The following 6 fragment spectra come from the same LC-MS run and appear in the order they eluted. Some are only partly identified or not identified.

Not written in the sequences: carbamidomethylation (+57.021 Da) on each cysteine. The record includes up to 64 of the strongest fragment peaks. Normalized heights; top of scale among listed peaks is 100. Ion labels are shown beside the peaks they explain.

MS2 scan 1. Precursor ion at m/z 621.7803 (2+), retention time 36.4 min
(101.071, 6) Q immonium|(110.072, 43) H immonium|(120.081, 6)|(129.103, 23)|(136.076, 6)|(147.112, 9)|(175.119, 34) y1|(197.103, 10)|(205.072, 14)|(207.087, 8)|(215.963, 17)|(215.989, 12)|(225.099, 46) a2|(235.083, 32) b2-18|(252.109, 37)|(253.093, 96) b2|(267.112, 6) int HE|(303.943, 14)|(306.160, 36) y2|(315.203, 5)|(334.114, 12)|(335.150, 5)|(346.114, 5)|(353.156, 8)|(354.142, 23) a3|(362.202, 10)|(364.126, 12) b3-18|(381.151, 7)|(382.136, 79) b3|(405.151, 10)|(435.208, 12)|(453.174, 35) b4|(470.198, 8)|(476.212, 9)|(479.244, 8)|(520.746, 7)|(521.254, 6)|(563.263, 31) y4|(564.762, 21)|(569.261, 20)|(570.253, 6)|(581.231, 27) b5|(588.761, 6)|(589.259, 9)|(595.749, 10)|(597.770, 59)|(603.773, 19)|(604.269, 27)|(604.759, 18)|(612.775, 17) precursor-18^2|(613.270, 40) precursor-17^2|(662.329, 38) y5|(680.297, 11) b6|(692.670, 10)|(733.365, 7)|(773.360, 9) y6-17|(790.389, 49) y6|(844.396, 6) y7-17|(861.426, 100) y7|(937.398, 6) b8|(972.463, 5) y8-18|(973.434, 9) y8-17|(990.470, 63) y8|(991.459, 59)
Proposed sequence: (fo)-SHEAQVQEMR
Probability: 90%
Chemical formula: C49H79N17O19S; Precursor error: +0.1 ppm; Cleavages seen: 7 of 9; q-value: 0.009

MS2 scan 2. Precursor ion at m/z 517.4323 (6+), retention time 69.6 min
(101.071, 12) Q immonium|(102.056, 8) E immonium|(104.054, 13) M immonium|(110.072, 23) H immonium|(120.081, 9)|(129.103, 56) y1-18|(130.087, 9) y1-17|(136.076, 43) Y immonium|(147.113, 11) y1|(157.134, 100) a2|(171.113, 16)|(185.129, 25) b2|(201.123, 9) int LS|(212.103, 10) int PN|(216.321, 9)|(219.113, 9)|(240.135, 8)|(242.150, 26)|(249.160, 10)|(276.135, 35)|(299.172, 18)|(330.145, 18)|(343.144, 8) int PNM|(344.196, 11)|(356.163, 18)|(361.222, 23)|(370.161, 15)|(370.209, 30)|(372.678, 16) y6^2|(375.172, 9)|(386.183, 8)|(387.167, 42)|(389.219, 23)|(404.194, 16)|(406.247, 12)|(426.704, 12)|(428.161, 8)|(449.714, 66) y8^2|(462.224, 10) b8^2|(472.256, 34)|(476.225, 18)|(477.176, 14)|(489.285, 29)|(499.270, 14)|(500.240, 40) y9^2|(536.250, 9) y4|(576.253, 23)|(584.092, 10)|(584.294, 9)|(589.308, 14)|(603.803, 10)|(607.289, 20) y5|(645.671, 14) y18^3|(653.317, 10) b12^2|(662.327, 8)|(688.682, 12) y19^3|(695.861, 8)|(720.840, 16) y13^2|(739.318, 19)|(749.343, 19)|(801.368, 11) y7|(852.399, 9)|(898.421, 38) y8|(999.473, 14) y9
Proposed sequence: ALSDHHVYLEGT(-h2o)LLKPNMVTPGHACTQK
Probability: 20%
Other candidates: ALSDHHVYLE(-h2o)GTLLKPNMVTPGHACTQK (confidence 15%)
These differ only in where the modification sits.

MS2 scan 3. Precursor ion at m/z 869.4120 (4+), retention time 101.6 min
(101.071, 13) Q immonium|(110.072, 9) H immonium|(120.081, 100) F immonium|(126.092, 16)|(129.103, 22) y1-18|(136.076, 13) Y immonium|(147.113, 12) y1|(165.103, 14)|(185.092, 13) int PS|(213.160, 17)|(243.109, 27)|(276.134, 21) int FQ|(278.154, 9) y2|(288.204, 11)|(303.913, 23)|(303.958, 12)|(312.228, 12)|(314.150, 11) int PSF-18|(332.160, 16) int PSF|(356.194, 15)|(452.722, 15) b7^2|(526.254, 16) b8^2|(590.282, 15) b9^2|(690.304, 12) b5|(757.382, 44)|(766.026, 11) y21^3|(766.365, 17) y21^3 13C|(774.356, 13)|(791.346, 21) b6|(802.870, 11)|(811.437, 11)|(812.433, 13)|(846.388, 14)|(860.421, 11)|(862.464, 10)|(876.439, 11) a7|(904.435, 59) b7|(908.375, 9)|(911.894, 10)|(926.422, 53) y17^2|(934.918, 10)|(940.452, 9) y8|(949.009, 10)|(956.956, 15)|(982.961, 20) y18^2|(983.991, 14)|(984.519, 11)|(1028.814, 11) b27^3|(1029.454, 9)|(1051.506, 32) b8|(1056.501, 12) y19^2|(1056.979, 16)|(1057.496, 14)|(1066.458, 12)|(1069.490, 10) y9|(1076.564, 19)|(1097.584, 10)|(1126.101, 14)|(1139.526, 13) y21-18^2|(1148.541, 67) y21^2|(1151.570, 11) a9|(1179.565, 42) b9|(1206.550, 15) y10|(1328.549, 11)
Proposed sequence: FRCPETLFQPSFIGMESAGIHETTYN(-nh3)SIMK
Probability: 35%

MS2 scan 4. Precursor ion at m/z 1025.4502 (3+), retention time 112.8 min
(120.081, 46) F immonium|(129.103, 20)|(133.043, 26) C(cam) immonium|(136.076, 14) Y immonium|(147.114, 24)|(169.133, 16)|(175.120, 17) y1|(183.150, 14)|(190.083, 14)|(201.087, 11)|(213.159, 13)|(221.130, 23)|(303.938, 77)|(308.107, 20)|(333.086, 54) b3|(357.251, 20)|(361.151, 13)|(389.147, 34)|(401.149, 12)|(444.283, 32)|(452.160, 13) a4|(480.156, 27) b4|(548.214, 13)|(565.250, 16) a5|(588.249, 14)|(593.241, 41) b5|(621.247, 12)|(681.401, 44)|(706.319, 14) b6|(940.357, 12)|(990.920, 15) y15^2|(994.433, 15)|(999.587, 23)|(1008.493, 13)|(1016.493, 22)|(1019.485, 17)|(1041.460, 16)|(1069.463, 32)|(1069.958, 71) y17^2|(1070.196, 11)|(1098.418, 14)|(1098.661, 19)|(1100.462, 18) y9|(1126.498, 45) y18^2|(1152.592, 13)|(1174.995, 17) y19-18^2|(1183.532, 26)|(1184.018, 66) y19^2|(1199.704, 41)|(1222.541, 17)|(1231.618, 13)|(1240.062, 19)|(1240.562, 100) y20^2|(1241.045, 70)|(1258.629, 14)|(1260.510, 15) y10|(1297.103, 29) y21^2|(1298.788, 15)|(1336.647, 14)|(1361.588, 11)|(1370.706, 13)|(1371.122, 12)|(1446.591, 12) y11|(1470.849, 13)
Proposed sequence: GDCFIIDLGTEIYQ(deam)WCGSSCNKYER with an M+2 precursor
Probability: 90%
Chemical formula: C132H194N34O45S3; Cleavages seen: 11 of 24

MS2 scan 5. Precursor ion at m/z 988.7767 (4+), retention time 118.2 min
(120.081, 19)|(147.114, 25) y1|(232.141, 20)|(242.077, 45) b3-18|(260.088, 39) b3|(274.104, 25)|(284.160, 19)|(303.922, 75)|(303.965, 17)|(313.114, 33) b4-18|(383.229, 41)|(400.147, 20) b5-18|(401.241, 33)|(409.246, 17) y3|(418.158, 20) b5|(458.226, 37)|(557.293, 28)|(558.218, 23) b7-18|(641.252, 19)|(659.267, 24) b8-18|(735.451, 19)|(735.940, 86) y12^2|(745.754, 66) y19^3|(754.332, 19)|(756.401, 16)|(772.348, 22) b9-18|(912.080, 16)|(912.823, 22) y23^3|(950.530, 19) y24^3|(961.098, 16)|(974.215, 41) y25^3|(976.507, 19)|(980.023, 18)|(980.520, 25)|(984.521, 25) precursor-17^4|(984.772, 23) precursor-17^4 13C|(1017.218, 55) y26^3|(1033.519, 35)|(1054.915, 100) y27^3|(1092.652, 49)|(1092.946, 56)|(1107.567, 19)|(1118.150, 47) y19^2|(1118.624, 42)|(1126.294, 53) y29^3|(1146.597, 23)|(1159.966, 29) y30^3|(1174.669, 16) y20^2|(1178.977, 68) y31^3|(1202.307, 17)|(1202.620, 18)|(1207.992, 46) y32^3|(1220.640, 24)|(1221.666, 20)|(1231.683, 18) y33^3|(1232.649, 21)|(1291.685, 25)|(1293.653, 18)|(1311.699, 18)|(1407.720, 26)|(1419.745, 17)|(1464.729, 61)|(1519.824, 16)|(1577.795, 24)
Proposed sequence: DGSASGTTLLEALDCILPPTRPTDKPLRLPLQ(deam)DVYK
Probability: 25%
Other candidates: DGSASGTTLLEALDCILPPTR(cit)PTDKPLRLPLQDVYK (confidence 5%); DGSASGTTLLEALDCILPPTRPTDKPLR(cit)LPLQDVYK (confidence 5%)
These differ only in where the modification sits.

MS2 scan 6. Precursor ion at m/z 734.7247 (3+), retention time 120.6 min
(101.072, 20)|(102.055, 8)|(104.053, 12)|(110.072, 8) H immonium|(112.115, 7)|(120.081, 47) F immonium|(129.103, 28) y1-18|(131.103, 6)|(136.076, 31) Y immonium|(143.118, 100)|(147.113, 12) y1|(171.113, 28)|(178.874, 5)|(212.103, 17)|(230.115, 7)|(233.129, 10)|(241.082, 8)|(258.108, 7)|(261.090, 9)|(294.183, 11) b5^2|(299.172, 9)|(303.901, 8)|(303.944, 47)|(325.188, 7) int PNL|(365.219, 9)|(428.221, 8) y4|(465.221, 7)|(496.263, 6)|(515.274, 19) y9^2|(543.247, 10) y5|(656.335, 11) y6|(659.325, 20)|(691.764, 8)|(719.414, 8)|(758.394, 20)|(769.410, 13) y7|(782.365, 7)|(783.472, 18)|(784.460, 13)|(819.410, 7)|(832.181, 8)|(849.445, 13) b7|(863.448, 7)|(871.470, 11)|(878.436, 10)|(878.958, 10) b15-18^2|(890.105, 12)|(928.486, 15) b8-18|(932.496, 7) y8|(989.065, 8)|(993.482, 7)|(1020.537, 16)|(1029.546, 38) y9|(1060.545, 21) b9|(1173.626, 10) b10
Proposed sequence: (fo)-FKLGLDFPNLPYLIDGSHK
Probability: 60%

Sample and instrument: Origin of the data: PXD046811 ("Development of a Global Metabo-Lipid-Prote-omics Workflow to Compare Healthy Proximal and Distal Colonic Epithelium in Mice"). Biological source: Mus musculus. Experimental condition: genotype: wild type; health: healthy. Cleaved with trypsin. Run on Q Exactive HF-X, fragmented with HCD.